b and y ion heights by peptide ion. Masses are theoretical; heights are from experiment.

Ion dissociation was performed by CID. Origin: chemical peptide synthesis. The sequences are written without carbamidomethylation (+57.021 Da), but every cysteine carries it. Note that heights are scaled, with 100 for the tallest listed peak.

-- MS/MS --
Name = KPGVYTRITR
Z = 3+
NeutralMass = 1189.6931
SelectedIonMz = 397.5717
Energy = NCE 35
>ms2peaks
peak_mz:531.806, abundance:100, ion:y_9(2+)
peak_mz:483.280, abundance:7, ion:y_8(2+)
peak_mz:226.155, abundance:1, ion:b_2
peak_mz:405.235, abundance:1, ion:y_6(2+)
peak_mz:389.251, abundance:1, ion:y_3
peak_mz:454.769, abundance:1, ion:y_7(2+)
peak_mz:175.119, abundance:1, ion:y_1
peak_mz:382.245, abundance:1, ion:b_4
peak_mz:276.167, abundance:1, ion:y_2
peak_mz:508.798, abundance:1, ion:b_9(2+)
peak_mz:323.682, abundance:1, ion:b_6(2+)
peak_mz:323.703, abundance:1, ion:y_5(2+)
peak_mz:458.274, abundance:1, ion:b_8(2+)
peak_mz:195.129, abundance:1, ion:y_3(2+)
peak_mz:283.176, abundance:1, ion:b_3
peak_mz:646.356, abundance:1, ion:b_6
peak_mz:646.399, abundance:1, ion:y_5
peak_mz:908.531, abundance:1, ion:y_7
peak_mz:273.158, abundance:1, ion:b_5(2+)
peak_mz:273.180, abundance:1, ion:y_4(2+)
peak_mz:401.732, abundance:1, ion:b_7(2+)
peak_mz:809.463, abundance:1, ion:y_6
peak_mz:965.553, abundance:1, ion:y_8
peak_mz:142.092, abundance:1, ion:b_3(2+)

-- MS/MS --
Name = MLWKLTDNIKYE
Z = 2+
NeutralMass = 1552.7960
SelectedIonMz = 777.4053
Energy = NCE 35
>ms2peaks
peak_mz:703.879, abundance:100, ion:b_11(2+)
peak_mz:888.465, abundance:68, ion:b_7
peak_mz:1115.592, abundance:57, ion:b_9
peak_mz:666.346, abundance:57, ion:y_5
peak_mz:655.343, abundance:39, ion:y_10(2+)
peak_mz:995.504, abundance:34, ion:y_8
peak_mz:1243.687, abundance:34, ion:b_10
peak_mz:882.420, abundance:29, ion:y_7
peak_mz:711.885, abundance:26, ion:y_11(2+)
peak_mz:672.390, abundance:24, ion:b_5
peak_mz:439.219, abundance:21, ion:y_3
peak_mz:311.124, abundance:20, ion:y_2
peak_mz:1309.679, abundance:17, ion:y_10
peak_mz:1123.599, abundance:17, ion:y_9
peak_mz:245.132, abundance:13, ion:b_2
peak_mz:622.347, abundance:10, ion:b_10(2+)
peak_mz:559.306, abundance:9, ion:b_4
peak_mz:1002.508, abundance:8, ion:b_8
peak_mz:431.211, abundance:7, ion:b_3
peak_mz:391.190, abundance:6, ion:y_6(2+)
peak_mz:562.303, abundance:6, ion:y_9(2+)
peak_mz:552.303, abundance:5, ion:y_4
peak_mz:558.299, abundance:5, ion:b_9(2+)
peak_mz:387.223, abundance:4, ion:b_6(2+)
peak_mz:498.256, abundance:3, ion:y_8(2+)
peak_mz:1406.750, abundance:2, ion:b_11
peak_mz:441.714, abundance:1, ion:y_7(2+)
peak_mz:1422.763, abundance:1, ion:y_11
peak_mz:781.373, abundance:1, ion:y_6

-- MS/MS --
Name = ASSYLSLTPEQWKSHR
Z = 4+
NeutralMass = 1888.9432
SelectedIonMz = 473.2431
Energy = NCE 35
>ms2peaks
peak_mz:534.273, abundance:100, ion:y_8(2+)
peak_mz:584.797, abundance:30, ion:y_9(2+)
peak_mz:572.618, abundance:23, ion:b_15(3+)
peak_mz:356.518, abundance:15, ion:y_8(3+)
peak_mz:357.196, abundance:15, ion:y_5(2+)
peak_mz:684.855, abundance:5, ion:y_11(2+)
peak_mz:641.339, abundance:4, ion:y_10(2+)
peak_mz:722.372, abundance:4, ion:b_7
peak_mz:427.895, abundance:4, ion:y_10(3+)
peak_mz:609.288, abundance:2, ion:b_6
peak_mz:606.976, abundance:2, ion:y_15(3+)
peak_mz:522.256, abundance:2, ion:b_5
peak_mz:324.167, abundance:1, ion:y_7(3+)
peak_mz:456.905, abundance:1, ion:y_11(3+)
peak_mz:159.076, abundance:1, ion:b_2
peak_mz:741.397, abundance:1, ion:y_12(2+)
peak_mz:409.172, abundance:1, ion:b_4
peak_mz:494.600, abundance:1, ion:y_12(3+)
peak_mz:823.420, abundance:1, ion:b_8
peak_mz:548.955, abundance:1, ion:y_13(3+)
peak_mz:399.210, abundance:1, ion:y_3
peak_mz:175.119, abundance:1, ion:y_1
peak_mz:527.305, abundance:1, ion:y_4
peak_mz:246.108, abundance:1, ion:b_3
peak_mz:264.156, abundance:1, ion:y_4(2+)
peak_mz:200.109, abundance:1, ion:y_3(2+)
peak_mz:312.178, abundance:1, ion:y_2
peak_mz:176.440, abundance:1, ion:y_4(3+)
peak_mz:281.152, abundance:1, ion:y_6(3+)
peak_mz:713.384, abundance:1, ion:y_5
peak_mz:238.466, abundance:1, ion:y_5(3+)
peak_mz:746.378, abundance:1, ion:b_13(2+)
peak_mz:1177.573, abundance:1, ion:b_11
peak_mz:920.472, abundance:1, ion:b_9
peak_mz:970.485, abundance:1, ion:y_7

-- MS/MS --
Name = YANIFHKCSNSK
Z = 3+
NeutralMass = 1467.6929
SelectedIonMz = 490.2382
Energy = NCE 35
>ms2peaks
peak_mz:617.803, abundance:100, ion:y_10(2+)
peak_mz:618.285, abundance:100, ion:b_10(2+)
peak_mz:653.322, abundance:43, ion:y_11(2+)
peak_mz:609.303, abundance:11, ion:b_5
peak_mz:560.782, abundance:9, ion:y_9(2+)
peak_mz:561.263, abundance:9, ion:b_9(2+)
peak_mz:504.240, abundance:8, ion:y_8(2+)
peak_mz:235.108, abundance:7, ion:b_2
peak_mz:595.250, abundance:3, ion:y_5
peak_mz:362.176, abundance:3, ion:y_6(2+)
peak_mz:430.706, abundance:3, ion:y_7(2+)
peak_mz:349.151, abundance:2, ion:b_3
peak_mz:723.345, abundance:1, ion:y_6
peak_mz:462.235, abundance:1, ion:b_4
peak_mz:435.220, abundance:1, ion:y_4
peak_mz:661.801, abundance:1, ion:b_11(2+)
peak_mz:746.362, abundance:1, ion:b_6
peak_mz:860.404, abundance:1, ion:y_7
peak_mz:1007.473, abundance:1, ion:y_8
peak_mz:437.732, abundance:1, ion:b_7(2+)
peak_mz:517.747, abundance:1, ion:b_8(2+)
peak_mz:234.145, abundance:1, ion:y_2
peak_mz:147.113, abundance:1, ion:y_1
peak_mz:298.129, abundance:1, ion:y_5(2+)
peak_mz:373.685, abundance:1, ion:b_6(2+)
peak_mz:348.188, abundance:1, ion:y_3
peak_mz:874.457, abundance:1, ion:b_7
peak_mz:218.114, abundance:1, ion:y_4(2+)
peak_mz:1120.557, abundance:1, ion:y_9